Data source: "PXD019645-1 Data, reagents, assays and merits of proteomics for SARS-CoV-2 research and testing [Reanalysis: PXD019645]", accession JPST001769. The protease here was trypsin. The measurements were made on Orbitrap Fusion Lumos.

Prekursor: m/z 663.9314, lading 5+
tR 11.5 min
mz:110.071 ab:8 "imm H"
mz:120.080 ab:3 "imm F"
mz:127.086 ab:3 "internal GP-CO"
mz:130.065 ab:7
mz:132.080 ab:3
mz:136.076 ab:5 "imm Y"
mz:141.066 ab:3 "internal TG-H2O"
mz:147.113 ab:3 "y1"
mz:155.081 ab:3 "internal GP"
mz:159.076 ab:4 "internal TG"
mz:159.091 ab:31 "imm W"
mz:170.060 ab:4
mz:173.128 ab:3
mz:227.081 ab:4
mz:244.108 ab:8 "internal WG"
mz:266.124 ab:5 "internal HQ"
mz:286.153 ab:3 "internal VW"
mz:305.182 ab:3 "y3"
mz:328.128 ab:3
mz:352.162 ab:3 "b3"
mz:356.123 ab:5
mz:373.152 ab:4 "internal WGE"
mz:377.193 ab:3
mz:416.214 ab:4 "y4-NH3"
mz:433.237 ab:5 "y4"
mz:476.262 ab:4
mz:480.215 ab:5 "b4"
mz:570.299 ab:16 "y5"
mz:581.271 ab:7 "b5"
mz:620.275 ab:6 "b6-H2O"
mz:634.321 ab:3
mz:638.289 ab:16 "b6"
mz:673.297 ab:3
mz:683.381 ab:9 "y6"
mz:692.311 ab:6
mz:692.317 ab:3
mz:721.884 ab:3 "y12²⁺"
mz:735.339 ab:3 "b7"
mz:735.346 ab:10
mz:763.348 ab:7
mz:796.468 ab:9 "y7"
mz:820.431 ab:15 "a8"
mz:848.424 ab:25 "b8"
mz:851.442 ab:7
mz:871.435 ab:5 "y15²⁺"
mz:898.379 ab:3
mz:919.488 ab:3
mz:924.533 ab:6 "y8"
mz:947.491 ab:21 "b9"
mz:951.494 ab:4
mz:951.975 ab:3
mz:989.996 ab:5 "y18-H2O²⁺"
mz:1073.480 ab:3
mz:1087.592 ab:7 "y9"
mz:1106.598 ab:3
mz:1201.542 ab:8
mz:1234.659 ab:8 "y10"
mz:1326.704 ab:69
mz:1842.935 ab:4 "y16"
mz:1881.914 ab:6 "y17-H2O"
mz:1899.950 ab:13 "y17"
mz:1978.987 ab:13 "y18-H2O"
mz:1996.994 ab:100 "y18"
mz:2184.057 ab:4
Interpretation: VDHQTGPIVWGEPGTNGQHAFYQLIHQGTK
Conf.: 0.99
Not ruled out: none found
Formula: C149H219N43O44
Mass error: -0.4 ppm
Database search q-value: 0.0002
Precursor neutral mass: 3314.621 Da